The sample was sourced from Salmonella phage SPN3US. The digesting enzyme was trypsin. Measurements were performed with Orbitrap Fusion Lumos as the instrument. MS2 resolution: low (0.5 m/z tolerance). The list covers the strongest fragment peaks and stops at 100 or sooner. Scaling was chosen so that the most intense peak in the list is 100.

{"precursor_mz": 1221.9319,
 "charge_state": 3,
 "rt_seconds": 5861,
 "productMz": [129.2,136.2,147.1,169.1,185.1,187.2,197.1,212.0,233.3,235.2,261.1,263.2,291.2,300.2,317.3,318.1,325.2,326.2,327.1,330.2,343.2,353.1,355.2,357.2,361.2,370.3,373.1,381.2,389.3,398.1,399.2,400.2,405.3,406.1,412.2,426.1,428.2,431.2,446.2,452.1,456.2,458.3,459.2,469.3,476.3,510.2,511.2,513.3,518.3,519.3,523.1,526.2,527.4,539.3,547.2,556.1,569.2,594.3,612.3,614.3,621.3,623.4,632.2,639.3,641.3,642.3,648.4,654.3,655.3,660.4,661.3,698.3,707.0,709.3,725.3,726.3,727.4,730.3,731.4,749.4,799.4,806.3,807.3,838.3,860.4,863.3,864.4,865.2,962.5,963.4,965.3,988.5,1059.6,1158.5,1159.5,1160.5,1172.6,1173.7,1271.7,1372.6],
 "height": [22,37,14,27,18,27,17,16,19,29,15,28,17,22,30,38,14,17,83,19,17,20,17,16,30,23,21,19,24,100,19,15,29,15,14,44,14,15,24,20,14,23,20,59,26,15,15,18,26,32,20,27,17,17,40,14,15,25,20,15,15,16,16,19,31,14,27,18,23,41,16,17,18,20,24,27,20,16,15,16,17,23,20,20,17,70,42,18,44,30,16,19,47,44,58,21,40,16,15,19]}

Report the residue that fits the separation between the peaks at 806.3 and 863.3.
Here the gap is 57.0, a match for glycine (G) with its residue mass of 57.0.

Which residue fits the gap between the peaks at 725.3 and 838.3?
The two peaks differ by 113.0; this matches leucine or isoleucine (L/I), residue mass 113.1.

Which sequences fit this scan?
MMYIDALVDKETGTLVSPYGASYPVVGGTGWNSGK (almost certain, 99%)

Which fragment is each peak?
immonium Y = 136.2, y1 = 147.1, y2-17 = 187.2, b2 = 263.2, y3 = 291.2, a3 = 398.1, y4 = 405.3, b3 = 426.1, b8^2 = 469.3, b4 = 539.3, y6 = 648.4, b5 = 654.3, b11^2 = 655.3, b6 = 725.3, y7 = 749.4, y8 = 806.3, b7 = 838.3, y9 = 863.3, y9 13C = 864.4, y10 = 962.5, y10 13C = 963.4, y12 = 1158.5

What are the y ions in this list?
y1, y3, y4, y6, y7, y8, y9, y10 and y12.

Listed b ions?
b2, b3, b4, b5, b6, b7, b8 and b11.

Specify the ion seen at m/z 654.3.
m/z 654.3 is identified as b5, representing the first 5 residues (MMYID), charge 1+.

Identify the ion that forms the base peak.
The peak at m/z 398.1 comes from a3, that is, the first 3 residues (MMY), charge 1+, minus CO.